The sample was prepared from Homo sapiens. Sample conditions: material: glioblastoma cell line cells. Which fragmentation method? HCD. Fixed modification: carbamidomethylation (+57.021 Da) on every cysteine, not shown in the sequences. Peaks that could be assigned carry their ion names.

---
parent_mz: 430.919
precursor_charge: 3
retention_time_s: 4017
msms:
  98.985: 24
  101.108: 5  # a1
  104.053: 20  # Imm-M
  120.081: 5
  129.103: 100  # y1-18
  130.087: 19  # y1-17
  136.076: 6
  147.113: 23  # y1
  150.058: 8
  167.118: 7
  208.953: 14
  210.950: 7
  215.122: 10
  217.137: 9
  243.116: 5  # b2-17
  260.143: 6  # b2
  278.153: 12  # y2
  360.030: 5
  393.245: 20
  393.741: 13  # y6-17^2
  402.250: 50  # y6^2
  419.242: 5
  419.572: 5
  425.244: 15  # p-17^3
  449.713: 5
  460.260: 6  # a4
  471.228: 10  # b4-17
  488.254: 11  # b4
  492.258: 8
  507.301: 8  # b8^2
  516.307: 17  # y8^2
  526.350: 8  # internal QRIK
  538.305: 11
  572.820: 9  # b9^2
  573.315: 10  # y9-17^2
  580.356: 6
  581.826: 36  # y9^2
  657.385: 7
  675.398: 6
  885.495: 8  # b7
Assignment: KMLDQRIKMK
Conf.: 99%
Mods: none
Chemical formula: C55H103N17O14S2
Calculated monoisotopic mass: 1289.7312 Da
Order taken from the database: L3-D4, Q5-I7